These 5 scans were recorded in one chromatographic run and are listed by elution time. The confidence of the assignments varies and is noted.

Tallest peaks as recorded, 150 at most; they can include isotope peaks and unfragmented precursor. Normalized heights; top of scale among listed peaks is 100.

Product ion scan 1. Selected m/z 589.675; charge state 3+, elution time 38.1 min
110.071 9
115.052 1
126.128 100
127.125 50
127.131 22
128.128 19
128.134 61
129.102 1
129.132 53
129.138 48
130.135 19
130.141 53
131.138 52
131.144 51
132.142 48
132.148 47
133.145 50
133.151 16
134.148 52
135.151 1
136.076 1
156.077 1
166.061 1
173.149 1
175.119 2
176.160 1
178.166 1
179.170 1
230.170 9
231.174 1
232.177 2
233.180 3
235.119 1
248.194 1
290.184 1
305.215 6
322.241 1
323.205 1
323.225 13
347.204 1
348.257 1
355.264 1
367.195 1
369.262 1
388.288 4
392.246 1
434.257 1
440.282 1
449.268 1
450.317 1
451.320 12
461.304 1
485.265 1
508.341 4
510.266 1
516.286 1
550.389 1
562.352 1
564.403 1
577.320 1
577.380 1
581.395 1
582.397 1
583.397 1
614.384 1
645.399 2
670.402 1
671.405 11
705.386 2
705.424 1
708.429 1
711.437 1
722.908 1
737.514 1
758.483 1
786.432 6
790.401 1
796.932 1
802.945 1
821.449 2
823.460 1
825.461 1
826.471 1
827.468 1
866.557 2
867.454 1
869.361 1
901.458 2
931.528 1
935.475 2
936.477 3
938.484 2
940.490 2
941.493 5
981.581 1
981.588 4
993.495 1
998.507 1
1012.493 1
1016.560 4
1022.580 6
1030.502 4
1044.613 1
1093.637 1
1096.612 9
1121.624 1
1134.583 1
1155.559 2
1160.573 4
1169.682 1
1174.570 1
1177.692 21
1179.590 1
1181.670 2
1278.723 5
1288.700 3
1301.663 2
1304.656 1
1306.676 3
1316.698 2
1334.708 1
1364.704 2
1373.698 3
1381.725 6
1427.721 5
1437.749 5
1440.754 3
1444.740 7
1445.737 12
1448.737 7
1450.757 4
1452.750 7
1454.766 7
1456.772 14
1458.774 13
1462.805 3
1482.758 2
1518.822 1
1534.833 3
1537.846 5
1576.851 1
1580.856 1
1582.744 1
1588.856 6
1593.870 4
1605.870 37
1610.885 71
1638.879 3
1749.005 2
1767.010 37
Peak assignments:
* 451.320 = y1
* 614.384 = y2
* 671.405 = y3
* 786.432 = y4
* 901.458 = y5
* 1030.502 = y6
* 737.514 = b1
* 369.262 = b1(2+)
* 866.557 = b2
* 981.588 = b3
* 1096.612 = b4
* 577.320 = b5(2+)
* 1316.698 = b6
* 1012.493 = y6-18
* 1288.700 = a6
* 1767.010 = parent
* 136.076 = immonium Y
* 305.215 = cleaved tag
* 126.128 = reporter
* 127.125 = reporter
* 127.131 = reporter
* 128.128 = reporter
* 128.134 = reporter
* 129.132 = reporter
* 129.138 = reporter
* 130.135 = reporter
* 130.141 = reporter
* 131.138 = reporter
* 131.144 = reporter
* 132.142 = reporter
* 132.148 = reporter
* 133.145 = reporter
* 133.151 = reporter
* 134.148 = reporter
* 135.151 = reporter
Peptide: [TMTpro]-K[TMTpro]EDN[Deamidated]GYK[TMTpro] [very likely]
Elemental formula: C60[13C]21H130N12[15N]6O24
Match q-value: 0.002

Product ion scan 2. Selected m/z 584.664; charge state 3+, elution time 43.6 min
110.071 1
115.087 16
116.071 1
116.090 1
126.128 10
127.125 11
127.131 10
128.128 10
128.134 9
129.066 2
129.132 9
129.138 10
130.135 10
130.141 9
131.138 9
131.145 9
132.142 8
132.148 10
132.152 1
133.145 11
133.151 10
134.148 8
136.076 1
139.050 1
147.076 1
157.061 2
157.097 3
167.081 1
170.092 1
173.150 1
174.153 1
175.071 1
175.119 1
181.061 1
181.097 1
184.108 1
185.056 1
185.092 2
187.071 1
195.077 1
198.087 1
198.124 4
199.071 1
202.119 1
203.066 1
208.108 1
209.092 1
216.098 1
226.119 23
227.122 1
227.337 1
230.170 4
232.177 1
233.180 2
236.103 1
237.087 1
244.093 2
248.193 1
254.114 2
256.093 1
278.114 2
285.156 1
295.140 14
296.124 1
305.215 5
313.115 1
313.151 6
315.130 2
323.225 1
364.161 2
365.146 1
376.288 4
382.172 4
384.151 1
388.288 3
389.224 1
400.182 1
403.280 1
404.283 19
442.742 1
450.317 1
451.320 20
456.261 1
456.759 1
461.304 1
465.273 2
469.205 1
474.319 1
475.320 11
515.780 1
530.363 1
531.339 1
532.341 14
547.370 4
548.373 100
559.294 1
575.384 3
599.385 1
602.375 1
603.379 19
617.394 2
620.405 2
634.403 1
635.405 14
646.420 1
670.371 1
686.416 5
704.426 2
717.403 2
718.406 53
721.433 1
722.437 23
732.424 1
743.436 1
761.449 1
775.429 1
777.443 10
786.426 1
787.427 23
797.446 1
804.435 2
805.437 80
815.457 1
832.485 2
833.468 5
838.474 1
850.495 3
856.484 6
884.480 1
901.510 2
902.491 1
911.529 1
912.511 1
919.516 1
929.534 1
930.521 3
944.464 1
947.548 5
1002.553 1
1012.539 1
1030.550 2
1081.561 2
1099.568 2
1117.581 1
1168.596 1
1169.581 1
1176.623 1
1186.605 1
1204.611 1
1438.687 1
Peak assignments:
* 451.320 = y1
* 548.373 = y2
* 635.405 = y3
* 722.437 = y4
* 850.495 = y5
* 947.548 = y6
* 404.283 = b1
* 475.320 = b2
* 532.341 = b3
* 603.379 = b4
* 718.406 = b5
* 805.437 = b6
* 902.491 = b7
* 1030.550 = b8
* 1117.581 = b9
* 1204.611 = b10
* 530.363 = y2-18
* 617.394 = y3-18
* 704.426 = y4-18
* 832.485 = y5-18
* 833.468 = y5-17
* 929.534 = y6-18
* 930.521 = y6-17
* 465.273 = y6-18(2+)
* 787.427 = b6-18
* 884.480 = b7-18
* 1012.539 = b8-18
* 1099.568 = b9-18
* 1186.605 = b10-18
* 376.288 = a1
* 575.384 = a4
* 777.443 = a6
* 1002.553 = a8
* 1176.623 = a10
* 129.066 = internal-AG
* 147.076 = internal-SS-28
* 157.061 = internal-SS-18
* 157.097 = internal-SP-28
* 167.081 = internal-SP-18
* 175.071 = internal-SS
* 185.056 = internal-DS-18
* 185.092 = internal-SP
* 187.071 = internal-AD
* 198.087 = internal-QS-18
* 198.124 = internal-PQ-28
* 203.066 = internal-DS
* 216.098 = internal-QS
* 226.119 = internal-PQ
* 244.093 = internal-GAD
* 295.140 = internal-SPQ-18
* 313.151 = internal-SPQ
* 315.130 = internal-AGAD
* 400.182 = internal-SPQS
* 305.215 = cleaved tag
* 126.128 = reporter
* 127.125 = reporter
* 127.131 = reporter
* 128.128 = reporter
* 128.134 = reporter
* 129.132 = reporter
* 129.138 = reporter
* 130.135 = reporter
* 130.141 = reporter
* 131.138 = reporter
* 131.145 = reporter
* 132.142 = reporter
* 132.148 = reporter
* 132.152 = reporter
* 133.145 = reporter
* 133.151 = reporter
* 134.148 = reporter
* 227.122 = internal-PQ iso1
Peptide: [TMTpro]-VAGADSPQSSPK[TMTpro] [near certain]
Elemental formula: C63[13C]14H128N16[15N]4O25
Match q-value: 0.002

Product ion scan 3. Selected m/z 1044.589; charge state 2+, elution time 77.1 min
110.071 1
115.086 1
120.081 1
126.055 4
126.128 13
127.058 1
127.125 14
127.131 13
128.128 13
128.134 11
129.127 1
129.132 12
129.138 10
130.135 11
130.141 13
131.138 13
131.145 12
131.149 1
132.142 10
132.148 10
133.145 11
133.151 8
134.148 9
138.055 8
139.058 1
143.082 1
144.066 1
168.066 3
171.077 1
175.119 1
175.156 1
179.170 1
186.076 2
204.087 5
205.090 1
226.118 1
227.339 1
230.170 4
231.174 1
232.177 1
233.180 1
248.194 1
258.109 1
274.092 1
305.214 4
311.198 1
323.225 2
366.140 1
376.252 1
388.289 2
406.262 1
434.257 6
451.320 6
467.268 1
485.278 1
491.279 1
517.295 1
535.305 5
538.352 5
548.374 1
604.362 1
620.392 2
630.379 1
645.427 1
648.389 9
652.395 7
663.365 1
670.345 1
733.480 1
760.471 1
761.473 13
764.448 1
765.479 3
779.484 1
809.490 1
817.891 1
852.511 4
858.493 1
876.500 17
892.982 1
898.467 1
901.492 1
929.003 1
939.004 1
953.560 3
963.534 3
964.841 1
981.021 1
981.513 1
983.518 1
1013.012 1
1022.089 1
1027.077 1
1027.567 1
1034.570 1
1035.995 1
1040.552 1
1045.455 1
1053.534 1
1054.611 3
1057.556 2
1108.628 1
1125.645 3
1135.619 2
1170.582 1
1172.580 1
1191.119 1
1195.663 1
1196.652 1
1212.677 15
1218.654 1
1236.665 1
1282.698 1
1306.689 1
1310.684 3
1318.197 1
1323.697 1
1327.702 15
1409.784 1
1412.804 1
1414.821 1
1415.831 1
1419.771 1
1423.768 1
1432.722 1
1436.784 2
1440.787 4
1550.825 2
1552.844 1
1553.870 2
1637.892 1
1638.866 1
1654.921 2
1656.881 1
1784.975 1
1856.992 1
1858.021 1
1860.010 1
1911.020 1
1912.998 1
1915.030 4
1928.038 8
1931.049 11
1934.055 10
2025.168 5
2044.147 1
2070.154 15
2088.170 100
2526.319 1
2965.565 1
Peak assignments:
* 451.320 = y1
* 538.352 = y2
* 652.395 = y3
* 765.479 = y4
* 852.511 = y5
* 953.560 = y6
* 1054.611 = y7
* 1125.645 = y8
* 1212.677 = y9
* 1327.702 = y10
* 1440.787 = y11
* 1553.870 = y12
* 1654.921 = y13
* 434.257 = b1
* 535.305 = b2
* 648.389 = b3
* 761.473 = b4
* 876.500 = b5
* 963.534 = b6
* 1034.570 = b7
* 1135.619 = b8
* 1236.665 = b9
* 1323.697 = b10
* 1436.784 = b11
* 1550.825 = b12
* 1310.684 = y10-17
* 1423.768 = y11-17
* 1637.892 = y13-17
* 517.295 = b2-18
* 630.379 = b3-18
* 858.493 = b5-18
* 1218.654 = b9-18
* 406.262 = a1
* 620.392 = a3
* 733.480 = a4
* 2088.170 = parent
* 305.214 = cleaved tag
* 126.128 = reporter
* 127.125 = reporter
* 127.131 = reporter
* 128.128 = reporter
* 128.134 = reporter
* 129.127 = reporter
* 129.132 = reporter
* 129.138 = reporter
* 130.135 = reporter
* 130.141 = reporter
* 131.138 = reporter
* 131.145 = reporter
* 131.149 = reporter
* 132.142 = reporter
* 132.148 = reporter
* 133.145 = reporter
* 133.151 = reporter
* 134.148 = reporter
Peptide: [TMTpro]-ETLLN[Deamidated]SATTSLNSK[TMTpro] [near certain]
Elemental formula: C77[13C]14H156N18[15N]4O32
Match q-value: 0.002

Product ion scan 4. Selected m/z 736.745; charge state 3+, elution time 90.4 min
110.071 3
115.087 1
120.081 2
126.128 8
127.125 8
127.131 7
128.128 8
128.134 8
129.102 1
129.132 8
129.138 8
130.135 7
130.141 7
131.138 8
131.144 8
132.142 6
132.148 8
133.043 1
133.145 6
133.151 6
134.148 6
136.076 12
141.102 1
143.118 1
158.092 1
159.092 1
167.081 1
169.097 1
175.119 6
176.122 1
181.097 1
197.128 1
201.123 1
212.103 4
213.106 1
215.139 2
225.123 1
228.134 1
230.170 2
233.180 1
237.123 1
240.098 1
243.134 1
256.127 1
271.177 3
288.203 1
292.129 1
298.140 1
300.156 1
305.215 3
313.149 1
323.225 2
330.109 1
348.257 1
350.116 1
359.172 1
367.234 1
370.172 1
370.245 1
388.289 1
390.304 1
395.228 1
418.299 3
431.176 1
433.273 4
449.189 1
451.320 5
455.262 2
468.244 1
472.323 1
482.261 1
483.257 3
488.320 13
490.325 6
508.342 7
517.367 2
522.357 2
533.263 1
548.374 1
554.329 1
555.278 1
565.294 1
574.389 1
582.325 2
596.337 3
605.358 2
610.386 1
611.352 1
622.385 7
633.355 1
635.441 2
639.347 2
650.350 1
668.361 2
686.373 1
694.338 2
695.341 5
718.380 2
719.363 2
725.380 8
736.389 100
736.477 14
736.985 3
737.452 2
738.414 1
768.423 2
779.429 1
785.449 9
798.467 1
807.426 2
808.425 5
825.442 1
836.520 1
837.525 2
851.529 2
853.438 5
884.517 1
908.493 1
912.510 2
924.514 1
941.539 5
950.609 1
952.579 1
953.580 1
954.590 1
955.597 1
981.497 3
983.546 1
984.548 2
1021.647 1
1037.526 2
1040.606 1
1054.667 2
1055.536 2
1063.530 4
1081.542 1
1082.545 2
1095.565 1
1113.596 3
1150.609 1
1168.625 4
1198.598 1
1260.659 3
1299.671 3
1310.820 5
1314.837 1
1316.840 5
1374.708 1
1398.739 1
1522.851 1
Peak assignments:
* 451.320 = y1
* 508.342 = y2
* 622.385 = y3
* 785.449 = y4
* 884.517 = y5
* 941.539 = y6
* 1040.606 = y7
* 1522.851 = y13
* 983.546 = y18(2+)
* 243.134 = b2
* 300.156 = b3
* 686.373 = b7
* 1055.536 = b12
* 1168.625 = b13
* 605.358 = y3-17
* 768.423 = y4-17
* 924.514 = y6-17
* 225.123 = b2-18
* 395.228 = b4-18
* 482.261 = b5-18
* 668.361 = b7-18
* 1037.526 = b12-18
* 1150.609 = b13-18
* 215.139 = a2
* 228.134 = internal-GGL
* 313.149 = internal-PASG
* 370.172 = internal-PASGG
* 483.257 = internal-PASGGL
* 136.076 = immonium Y
* 305.215 = cleaved tag
* 126.128 = reporter
* 127.125 = reporter
* 127.131 = reporter
* 128.128 = reporter
* 128.134 = reporter
* 129.132 = reporter
* 129.138 = reporter
* 130.135 = reporter
* 130.141 = reporter
* 131.138 = reporter
* 131.144 = reporter
* 132.142 = reporter
* 132.148 = reporter
* 133.145 = reporter
* 133.151 = reporter
* 134.148 = reporter
Peptide: ELGLSSVPASGGLVGVYNGK[TMTpro] [near certain]
Elemental formula: C92[13C]7H163N23[15N]2O31
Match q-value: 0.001

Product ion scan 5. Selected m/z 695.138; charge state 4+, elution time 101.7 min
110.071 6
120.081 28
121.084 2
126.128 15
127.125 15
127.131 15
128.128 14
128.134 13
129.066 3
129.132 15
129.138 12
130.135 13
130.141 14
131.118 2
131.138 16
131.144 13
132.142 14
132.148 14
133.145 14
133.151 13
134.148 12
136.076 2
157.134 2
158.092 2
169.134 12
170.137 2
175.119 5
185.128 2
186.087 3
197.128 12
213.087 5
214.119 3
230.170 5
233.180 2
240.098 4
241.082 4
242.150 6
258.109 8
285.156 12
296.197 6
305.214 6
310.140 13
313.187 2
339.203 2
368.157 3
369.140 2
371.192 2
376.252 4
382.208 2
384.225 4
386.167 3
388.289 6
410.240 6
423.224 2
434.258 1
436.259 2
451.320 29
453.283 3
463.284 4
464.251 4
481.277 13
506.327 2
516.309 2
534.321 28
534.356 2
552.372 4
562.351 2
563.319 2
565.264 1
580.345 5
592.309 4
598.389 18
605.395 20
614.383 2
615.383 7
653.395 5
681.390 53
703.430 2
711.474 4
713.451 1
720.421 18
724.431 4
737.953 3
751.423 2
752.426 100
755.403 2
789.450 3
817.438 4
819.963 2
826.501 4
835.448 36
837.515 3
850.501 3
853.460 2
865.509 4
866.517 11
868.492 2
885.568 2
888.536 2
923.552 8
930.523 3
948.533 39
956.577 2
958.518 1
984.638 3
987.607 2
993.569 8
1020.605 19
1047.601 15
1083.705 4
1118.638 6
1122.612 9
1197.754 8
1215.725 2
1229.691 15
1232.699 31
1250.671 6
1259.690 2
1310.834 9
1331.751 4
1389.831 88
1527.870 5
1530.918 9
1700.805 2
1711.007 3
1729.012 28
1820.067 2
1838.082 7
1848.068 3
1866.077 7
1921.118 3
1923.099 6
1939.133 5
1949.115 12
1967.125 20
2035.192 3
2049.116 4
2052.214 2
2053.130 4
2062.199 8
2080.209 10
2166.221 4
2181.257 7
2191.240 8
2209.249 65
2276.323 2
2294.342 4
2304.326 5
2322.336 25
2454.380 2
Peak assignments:
* 451.320 = y1
* 534.356 = y2
* 605.395 = y3
* 720.421 = y4
* 835.448 = y5
* 948.533 = y6
* 1047.601 = y7
* 1118.638 = y8
* 1331.751 = y10
* 1527.870 = y12
* 376.252 = b1
* 463.284 = b2
* 534.321 = b3
* 681.390 = b4
* 752.426 = b5
* 865.509 = b6
* 993.569 = b7
* 1122.612 = b8
* 1250.671 = b9
* 817.438 = y5-18
* 930.523 = y6-18
* 819.963 = y13-17(2+)
* 516.309 = b3-18
* 506.327 = a3
* 653.395 = a4
* 724.431 = a5
* 837.515 = a6
* 157.134 = internal-AL-28
* 158.092 = internal-NA-28
* 169.134 = internal-PV-28
* 185.128 = internal-AL
* 186.087 = internal-NA
* 197.128 = internal-PV
* 214.119 = internal-VN
* 240.098 = internal-QE-18
* 242.150 = internal-LQ
* 258.109 = internal-QE
* 285.156 = internal-VNA
* 296.197 = internal-PVV
* 313.187 = internal-ALQ
* 368.157 = internal-QEQ-18
* 371.192 = internal-LQE
* 384.225 = internal-VVNA
* 386.167 = internal-QEQ
* 410.240 = internal-PVVN
* 481.277 = internal-PVVNA
* 580.345 = internal-PVVNAV
* 120.081 = immonium F
* 305.214 = cleaved tag
* 126.128 = reporter
* 127.125 = reporter
* 127.131 = reporter
* 128.128 = reporter
* 128.134 = reporter
* 129.132 = reporter
* 129.138 = reporter
* 130.135 = reporter
* 130.141 = reporter
* 131.138 = reporter
* 131.144 = reporter
* 132.142 = reporter
* 132.148 = reporter
* 133.145 = reporter
* 133.151 = reporter
* 134.148 = reporter
* 121.084 = immonium F iso1
* 170.137 = internal-PV-28 iso1
Peptide: [TMTpro]-ASAFALQEQPVVNAVIDDAT[Dehydrated]K[TMTpro] [likely] / [TMTpro]-ASAFALQEQPVVNAVIDD[Dehydrated]ATK[TMTpro] [long shot]

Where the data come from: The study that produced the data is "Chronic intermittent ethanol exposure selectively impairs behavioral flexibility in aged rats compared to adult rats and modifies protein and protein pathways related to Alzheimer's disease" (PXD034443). This sample is of Rattus norvegicus origin. Conditions of this sample: material: hippocampus; time: young adult (8 weeks old at start); tmt mix: ethanol gavage and water gavage rats; fraction: 1. Digestion protease: trypsin. Instrument: Q Exactive HF.